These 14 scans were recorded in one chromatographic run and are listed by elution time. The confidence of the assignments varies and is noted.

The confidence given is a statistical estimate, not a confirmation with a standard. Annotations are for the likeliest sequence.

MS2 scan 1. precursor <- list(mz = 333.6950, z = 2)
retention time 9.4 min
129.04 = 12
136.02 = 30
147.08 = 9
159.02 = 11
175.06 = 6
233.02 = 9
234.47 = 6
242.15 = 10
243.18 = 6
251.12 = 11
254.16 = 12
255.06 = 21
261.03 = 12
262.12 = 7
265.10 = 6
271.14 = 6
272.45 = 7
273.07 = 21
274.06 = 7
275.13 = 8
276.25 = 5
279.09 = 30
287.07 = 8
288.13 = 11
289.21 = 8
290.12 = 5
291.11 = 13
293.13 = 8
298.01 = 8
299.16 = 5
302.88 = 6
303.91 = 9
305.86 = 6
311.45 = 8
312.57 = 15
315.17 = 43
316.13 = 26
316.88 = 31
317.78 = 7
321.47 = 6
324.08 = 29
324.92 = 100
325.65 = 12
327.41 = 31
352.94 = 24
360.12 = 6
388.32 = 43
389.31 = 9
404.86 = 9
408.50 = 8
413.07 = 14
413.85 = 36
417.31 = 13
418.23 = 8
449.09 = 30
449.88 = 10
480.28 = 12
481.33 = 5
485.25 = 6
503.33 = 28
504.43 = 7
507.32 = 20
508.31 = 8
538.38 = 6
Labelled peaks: none
Potential peptides: none found
Neutral mass: 665.375 Da

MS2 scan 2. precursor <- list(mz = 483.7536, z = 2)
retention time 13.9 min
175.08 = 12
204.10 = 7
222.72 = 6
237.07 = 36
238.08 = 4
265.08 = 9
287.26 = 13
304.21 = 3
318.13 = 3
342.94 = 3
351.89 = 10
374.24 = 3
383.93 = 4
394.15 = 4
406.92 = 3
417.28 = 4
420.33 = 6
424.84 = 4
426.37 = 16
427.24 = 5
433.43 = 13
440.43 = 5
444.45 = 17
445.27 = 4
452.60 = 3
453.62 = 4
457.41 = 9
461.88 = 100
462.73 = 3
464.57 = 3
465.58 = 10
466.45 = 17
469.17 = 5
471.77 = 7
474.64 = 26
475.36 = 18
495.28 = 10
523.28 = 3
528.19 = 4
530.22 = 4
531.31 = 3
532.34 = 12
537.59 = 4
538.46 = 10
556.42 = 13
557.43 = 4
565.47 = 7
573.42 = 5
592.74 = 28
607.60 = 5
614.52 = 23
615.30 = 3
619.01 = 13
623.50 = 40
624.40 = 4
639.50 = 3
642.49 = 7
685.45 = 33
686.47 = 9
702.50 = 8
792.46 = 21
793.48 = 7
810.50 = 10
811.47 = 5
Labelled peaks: y1+ +R = 175.08; y3+ +IR = 444.45; y4+ +E = 573.42; y4++ = 287.26; y5+ +E = 702.50; y5++ = 351.89; y6++ +Y = 433.43; b2+ +TY = 265.08; b3+ +E = 394.15; b4+ +E = 523.28; b6+ +IR = 792.46; y3-H2O+ = 426.37; y4-NH3+ = 556.42; y5-NH3+ = 685.45; a2+ = 237.07; parent-H2O++ = 474.64; y3+ M+1 = 445.27; y4-NH3+ M+1 = 557.43; y5-NH3+ M+1 = 686.47; b6+ M+1 = 793.48
Potential peptides:
1) TYEEIRR (prob. 65%)
Neutral mass: 965.493 Da

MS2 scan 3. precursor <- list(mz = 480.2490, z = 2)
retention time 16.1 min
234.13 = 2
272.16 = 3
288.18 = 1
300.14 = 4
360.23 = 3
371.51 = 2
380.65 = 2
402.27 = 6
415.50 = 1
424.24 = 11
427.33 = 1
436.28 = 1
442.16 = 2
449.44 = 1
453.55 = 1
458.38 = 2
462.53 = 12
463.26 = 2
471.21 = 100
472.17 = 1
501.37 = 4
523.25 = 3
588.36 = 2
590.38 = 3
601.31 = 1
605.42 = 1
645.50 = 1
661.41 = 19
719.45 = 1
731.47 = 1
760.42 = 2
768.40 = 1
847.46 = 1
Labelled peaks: y3+ +NIR = 402.27; y4+ +V = 501.37; y7+ +DGS = 760.42; parent-H2O++ = 471.21
Potential peptides:
1) QADGSVNIR (prob. 95%)
Molecular formula: C38H66N14O15; Monoisotopic mass: 958.4832 Da; Precursor mass error: +0.2 ppm; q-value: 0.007; Neutral mass: 958.483 Da; Residues whose order the peaks leave open: Q1-A2, D3-S5, N7-R9

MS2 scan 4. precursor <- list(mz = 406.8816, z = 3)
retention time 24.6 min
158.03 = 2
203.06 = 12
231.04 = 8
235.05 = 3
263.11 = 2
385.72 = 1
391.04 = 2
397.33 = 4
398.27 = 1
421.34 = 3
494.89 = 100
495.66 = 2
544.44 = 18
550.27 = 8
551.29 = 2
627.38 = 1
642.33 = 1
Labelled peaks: y6+ = 642.33; y9++ +FAK = 494.89; y10++ +V = 544.44; b2+ +MV = 231.04; y1-NH3+ = 158.03; a2+ = 203.06
Potential peptides:
1) MVFAKPEGPSR (prob. 95%)
Molecular formula: C54H87N15O15S; Monoisotopic mass: 1217.6227 Da; Precursor mass error: +0.2 ppm; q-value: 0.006; Neutral mass: 1217.623 Da; Residues whose order the peaks leave open: F3-K5, P6-R11

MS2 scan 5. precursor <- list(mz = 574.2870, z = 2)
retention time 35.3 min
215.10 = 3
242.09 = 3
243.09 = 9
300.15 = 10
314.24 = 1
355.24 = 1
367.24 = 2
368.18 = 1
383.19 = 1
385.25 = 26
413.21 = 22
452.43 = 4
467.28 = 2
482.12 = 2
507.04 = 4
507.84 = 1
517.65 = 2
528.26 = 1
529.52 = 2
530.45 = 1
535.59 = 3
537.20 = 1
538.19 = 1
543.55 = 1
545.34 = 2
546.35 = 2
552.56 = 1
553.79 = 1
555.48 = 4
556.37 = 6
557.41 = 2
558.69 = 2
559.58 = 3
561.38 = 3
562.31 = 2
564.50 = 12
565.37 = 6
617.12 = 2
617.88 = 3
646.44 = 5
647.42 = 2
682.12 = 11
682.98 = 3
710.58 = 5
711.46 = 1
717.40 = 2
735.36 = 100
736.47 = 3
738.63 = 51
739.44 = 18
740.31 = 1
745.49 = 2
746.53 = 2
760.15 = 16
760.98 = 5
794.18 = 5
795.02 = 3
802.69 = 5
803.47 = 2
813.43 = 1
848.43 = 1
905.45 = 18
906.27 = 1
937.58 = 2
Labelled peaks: none
Potential peptides: unknown
Neutral mass: 1146.559 Da

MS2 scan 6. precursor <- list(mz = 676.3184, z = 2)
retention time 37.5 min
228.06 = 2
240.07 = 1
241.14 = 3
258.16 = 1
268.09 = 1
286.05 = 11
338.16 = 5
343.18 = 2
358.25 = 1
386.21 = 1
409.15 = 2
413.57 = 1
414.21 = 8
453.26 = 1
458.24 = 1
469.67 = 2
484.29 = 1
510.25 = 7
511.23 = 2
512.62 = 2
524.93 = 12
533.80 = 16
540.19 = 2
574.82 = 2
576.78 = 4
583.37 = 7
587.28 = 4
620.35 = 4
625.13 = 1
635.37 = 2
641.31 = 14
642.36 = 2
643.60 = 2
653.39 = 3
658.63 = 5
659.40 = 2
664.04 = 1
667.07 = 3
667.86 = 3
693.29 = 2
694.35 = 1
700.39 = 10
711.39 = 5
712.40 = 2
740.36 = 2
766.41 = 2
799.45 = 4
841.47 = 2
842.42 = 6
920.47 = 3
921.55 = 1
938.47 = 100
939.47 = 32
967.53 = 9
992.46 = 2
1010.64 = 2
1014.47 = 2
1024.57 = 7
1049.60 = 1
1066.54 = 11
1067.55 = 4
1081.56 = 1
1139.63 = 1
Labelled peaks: none
Potential peptides: unassigned
Neutral mass: 1350.622 Da

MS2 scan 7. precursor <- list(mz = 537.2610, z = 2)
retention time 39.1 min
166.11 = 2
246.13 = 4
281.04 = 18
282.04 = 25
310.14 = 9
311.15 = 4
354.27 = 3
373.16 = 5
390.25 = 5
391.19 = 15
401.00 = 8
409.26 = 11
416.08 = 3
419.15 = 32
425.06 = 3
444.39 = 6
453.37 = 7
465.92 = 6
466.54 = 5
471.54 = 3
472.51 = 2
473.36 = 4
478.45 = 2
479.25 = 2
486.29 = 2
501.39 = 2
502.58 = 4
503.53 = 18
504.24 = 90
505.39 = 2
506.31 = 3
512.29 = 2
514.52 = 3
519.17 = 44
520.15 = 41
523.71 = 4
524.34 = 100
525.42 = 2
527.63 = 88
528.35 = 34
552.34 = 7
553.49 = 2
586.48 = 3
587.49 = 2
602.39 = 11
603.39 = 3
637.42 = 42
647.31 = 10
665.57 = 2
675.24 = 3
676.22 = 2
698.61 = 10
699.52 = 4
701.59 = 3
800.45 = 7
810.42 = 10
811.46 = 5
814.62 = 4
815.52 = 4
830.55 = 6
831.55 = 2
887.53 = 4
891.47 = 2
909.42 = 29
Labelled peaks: y3+ +YVK = 409.26; y4+ +D = 524.34; y5+ +I = 637.42; y6++ +Y = 401.00; y7+ +S = 887.53; y3-H2O+ = 391.19; y4-H2O+ = 506.31; y5-H2O++ = 310.14; b4-H2O+ = 419.15; b6-H2O+ = 647.31; b7-H2O+ = 810.42; b8-H2O+ = 909.42; parent-H2O++ = 528.35; y4+ M+1 = 525.42; b7-H2O+ M+1 = 811.46
Potential peptides:
1) EGSYIDYVK (prob. 99%)
Molecular formula: C49H72N10O17; Monoisotopic mass: 1072.5077 Da; Precursor mass error: -0.2 ppm; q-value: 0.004; Neutral mass: 1072.507 Da; Residues whose order the peaks leave open: E1-G2, Y7-K9

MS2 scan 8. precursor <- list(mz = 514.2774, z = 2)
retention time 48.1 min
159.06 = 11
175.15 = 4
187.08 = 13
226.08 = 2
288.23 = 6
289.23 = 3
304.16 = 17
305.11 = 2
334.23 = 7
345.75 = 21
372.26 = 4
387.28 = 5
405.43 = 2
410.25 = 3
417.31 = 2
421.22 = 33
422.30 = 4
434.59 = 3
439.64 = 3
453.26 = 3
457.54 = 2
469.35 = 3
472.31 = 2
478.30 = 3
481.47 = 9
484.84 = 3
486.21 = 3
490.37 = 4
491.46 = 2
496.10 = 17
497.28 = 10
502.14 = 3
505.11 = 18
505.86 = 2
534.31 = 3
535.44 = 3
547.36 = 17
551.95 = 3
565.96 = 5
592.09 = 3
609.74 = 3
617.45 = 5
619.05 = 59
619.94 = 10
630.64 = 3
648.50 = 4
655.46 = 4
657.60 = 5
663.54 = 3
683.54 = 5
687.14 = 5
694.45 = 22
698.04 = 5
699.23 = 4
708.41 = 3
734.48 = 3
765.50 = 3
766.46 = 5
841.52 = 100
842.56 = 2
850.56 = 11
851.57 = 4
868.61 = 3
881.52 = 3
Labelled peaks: y4+ = 490.37; y5+ +G = 547.36; y6+ +F = 694.45; y7+ +F = 841.52; y7++ = 421.22; b2+ +SV = 187.08; b3+ +F = 334.23; b4+ +F = 481.47; b8+ = 881.52; y3-NH3+ = 372.26; y4-H2O+ = 472.31; b7-H2O+ = 734.48; a2+ = 159.06; a4+ = 453.26; parent-H2O++ = 505.11; y7+ M+1 = 842.56
Potential peptides:
1) SVFFGTLEK (prob. 75%)
Neutral mass: 1026.540 Da

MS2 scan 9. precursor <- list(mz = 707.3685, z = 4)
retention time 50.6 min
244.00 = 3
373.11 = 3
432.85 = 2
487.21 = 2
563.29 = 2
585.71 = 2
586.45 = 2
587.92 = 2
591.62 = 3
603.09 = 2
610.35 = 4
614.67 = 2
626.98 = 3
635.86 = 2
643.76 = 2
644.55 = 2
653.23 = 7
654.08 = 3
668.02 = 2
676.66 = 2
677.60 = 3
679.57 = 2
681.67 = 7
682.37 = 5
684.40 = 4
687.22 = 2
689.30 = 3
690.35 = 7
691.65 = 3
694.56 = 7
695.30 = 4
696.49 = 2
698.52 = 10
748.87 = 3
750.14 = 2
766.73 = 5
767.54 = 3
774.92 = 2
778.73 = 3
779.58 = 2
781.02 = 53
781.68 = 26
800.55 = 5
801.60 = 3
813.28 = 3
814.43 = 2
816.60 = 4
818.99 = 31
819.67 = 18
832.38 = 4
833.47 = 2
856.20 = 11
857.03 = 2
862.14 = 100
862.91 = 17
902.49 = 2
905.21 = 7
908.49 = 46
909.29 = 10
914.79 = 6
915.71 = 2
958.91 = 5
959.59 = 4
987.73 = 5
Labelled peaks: y7+ = 800.55; y22+++ = 781.02; y23+++ +N = 818.99; y24+++ +E = 862.14; b2+ +NE = 244.00; b3+ +E = 373.11; b4+ +N = 487.21; b6-H2O+ = 695.30; b6-H2O+ M+1 = 696.49; y7+ M+1 = 801.60
Potential peptides:
1) NEENPEASKPAQLLTSGM[Oxidation]IPLSDKIK (prob. 85%)
Molecular formula: C121H204N32O43S; Monoisotopic mass: 2825.4481 Da; Precursor mass error: -1.1 ppm; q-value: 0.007; Neutral mass: 2825.445 Da; Residues whose order the peaks leave open: N1-E2, P5-I19, P20-K26

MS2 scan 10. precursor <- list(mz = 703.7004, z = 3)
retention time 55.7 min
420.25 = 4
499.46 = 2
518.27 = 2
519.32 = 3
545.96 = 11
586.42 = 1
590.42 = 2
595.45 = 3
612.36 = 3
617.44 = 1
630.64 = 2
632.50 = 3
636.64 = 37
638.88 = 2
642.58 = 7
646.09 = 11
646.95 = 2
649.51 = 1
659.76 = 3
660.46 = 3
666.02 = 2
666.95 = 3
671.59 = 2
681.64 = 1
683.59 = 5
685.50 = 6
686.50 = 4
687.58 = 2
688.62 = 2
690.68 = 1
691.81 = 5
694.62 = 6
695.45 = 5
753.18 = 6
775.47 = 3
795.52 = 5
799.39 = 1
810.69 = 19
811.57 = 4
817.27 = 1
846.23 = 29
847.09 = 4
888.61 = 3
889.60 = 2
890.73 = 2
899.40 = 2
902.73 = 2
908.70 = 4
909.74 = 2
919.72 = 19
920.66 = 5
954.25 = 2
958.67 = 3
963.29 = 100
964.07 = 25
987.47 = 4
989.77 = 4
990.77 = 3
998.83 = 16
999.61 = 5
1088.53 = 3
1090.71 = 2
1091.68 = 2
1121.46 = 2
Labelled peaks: y10+ = 1090.71; y10++ = 545.96; y11++ +V = 595.45; y12++ +T = 646.09; y14++ +DV = 753.18; y15++ +D = 810.69; y16++ +A = 846.23; y17++ +F = 919.72; y18++ +S = 963.29; y19++ +A = 998.83; y18-H2O+++ or y12-H2O++ = 636.64; y10+ M+1 = 1091.68
Potential peptides:
1) IASFADDVTVPADKGFLSQK (prob. 95%)
Molecular formula: C95H149N23O31; Monoisotopic mass: 2108.0790 Da; Precursor mass error: +0.2 ppm; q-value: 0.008; Neutral mass: 2108.079 Da; Residues whose order the peaks leave open: D7-V8, P11-K20

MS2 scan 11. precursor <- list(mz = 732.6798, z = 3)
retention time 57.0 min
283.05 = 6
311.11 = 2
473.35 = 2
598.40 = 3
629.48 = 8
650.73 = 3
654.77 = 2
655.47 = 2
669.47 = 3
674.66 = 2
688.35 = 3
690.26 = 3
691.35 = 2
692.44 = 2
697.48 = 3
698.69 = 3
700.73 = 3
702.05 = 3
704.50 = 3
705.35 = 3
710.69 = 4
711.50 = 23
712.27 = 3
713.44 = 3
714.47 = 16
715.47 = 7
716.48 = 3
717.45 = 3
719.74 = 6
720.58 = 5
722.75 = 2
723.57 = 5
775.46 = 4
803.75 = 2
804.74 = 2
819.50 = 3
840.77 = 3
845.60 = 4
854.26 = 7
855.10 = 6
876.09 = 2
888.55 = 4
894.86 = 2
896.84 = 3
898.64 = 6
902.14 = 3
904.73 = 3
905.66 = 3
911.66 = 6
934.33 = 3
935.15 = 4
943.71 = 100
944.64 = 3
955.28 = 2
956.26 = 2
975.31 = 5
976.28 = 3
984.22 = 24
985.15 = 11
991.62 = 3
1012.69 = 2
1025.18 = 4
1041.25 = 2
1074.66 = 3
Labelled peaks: y7+ = 775.46; y8+ +I = 888.55; y13++ = 714.47; y17++ = 943.71; b2+ +M[Oxidation]Y = 311.11; b12++ = 711.50
Potential peptides:
1) M[Oxidation]YPVM[Oxidation]DSSHDIINSLNSLK (prob. 80%)
Neutral mass: 2195.018 Da

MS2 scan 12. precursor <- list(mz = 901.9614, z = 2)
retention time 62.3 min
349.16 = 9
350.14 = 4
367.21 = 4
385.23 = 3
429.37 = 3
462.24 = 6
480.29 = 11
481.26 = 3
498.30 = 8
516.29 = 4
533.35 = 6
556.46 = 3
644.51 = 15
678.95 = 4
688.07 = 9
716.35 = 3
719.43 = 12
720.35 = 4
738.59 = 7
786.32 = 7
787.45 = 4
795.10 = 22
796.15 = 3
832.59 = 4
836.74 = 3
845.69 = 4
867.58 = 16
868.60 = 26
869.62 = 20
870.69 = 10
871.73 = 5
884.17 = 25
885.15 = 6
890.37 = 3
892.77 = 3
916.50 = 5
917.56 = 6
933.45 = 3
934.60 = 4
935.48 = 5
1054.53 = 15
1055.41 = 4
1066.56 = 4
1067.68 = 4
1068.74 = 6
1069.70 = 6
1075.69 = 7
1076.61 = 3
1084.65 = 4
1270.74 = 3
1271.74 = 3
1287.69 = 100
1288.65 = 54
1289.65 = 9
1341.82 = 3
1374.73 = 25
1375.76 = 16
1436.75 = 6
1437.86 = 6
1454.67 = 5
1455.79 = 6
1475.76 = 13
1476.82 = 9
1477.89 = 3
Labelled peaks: none
Potential peptides: no peptide assigned
Neutral mass: 1801.908 Da

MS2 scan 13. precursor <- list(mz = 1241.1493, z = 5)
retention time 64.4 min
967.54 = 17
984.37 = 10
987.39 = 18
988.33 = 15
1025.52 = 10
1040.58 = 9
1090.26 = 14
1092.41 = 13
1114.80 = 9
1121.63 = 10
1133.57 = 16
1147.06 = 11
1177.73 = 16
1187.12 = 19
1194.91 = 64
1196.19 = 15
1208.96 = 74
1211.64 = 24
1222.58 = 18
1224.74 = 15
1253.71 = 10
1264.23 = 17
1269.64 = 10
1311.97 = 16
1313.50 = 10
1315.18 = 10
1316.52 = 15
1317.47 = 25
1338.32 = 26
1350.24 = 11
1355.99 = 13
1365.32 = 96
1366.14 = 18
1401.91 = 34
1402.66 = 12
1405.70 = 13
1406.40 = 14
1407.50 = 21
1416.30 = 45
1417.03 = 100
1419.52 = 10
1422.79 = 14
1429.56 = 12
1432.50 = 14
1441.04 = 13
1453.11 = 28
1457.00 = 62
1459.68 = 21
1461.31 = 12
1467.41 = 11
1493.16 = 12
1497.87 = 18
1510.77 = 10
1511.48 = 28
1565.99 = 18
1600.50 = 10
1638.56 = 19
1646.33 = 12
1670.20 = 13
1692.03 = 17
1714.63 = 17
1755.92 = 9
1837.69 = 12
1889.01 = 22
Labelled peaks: none
Potential peptides: unassigned
Neutral mass: 6200.710 Da

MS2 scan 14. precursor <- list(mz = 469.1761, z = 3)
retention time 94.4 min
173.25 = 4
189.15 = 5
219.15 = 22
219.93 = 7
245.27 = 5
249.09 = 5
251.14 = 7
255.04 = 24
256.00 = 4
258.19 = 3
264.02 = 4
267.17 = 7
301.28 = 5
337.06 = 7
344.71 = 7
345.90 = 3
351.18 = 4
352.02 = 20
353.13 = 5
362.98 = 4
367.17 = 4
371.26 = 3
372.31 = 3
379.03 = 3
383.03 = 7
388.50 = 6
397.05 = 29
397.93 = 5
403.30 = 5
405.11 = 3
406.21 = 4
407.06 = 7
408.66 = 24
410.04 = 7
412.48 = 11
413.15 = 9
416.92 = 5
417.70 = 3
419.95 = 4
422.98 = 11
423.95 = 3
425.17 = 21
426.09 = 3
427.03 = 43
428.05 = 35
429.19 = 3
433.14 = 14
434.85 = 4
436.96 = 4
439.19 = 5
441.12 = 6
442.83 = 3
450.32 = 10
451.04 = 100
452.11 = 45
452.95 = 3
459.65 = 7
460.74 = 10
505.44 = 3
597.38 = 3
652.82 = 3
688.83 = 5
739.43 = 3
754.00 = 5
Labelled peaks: none
Potential peptides: no peptide assigned
Neutral mass: 1404.506 Da

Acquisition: Conditions of this sample: run type: fraction series; organism: Methanosaeta and Candidatus Velamenicoccus archaeovorus (enrichment culture); material: cells; medium: methanogenic medium with limonene as carbon source; extract: 10 000 S pellet (10kS cells); fraction: gel slice 02. Peptides were generated by digestion with trypsin. The instrument was LTQ Orbitrap Velos, and the fragmentation method was CID. Fragments were measured at unit resolution, so match them within 0.5 m/z.